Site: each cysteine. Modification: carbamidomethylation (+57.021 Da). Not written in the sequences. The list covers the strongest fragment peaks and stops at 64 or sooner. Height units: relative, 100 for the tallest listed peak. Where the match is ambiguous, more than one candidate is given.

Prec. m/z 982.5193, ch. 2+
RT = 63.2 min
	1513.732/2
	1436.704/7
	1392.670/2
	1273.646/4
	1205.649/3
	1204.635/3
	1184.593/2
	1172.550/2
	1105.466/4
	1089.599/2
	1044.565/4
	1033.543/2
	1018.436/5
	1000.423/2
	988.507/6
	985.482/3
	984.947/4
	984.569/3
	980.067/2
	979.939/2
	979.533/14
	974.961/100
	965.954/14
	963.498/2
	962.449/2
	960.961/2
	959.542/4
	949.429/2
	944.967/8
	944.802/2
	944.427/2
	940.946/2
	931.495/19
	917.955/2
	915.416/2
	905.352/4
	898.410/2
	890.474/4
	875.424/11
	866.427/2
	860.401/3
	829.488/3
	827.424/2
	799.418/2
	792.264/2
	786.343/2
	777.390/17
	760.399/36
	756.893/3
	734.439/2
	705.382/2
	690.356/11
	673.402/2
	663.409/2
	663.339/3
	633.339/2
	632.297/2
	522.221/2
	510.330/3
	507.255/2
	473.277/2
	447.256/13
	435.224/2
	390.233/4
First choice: LLSTLYADVIDPPEVYR
How sure: highly likely
Molecular formula: C91H142N20O28; Monoisotopic mass: 1963.0302 Da; Precursor error: -3.2 ppm; Share of listed intensity explained: 20%; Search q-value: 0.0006; Observed mass: 1963.024 Da; Order not fixed by the main ion series: L1-L5, A7-V9, P13-R17
Explained peaks: 510.330 is b5-H2O | 663.339 is y5 | 673.402 is b6-H2O | 760.399 is y6 | 875.424 is y7 | 988.507 is y8 | 1089.599 is b10 | 1184.593 is y10-H2O | 1204.635 is b11 | 1273.646 is y11 | 1436.704 is y12

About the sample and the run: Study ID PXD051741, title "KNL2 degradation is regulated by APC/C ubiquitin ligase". Sample origin: Arabidopsis thaliana. Enzyme: trypsin. Data were collected on maXis.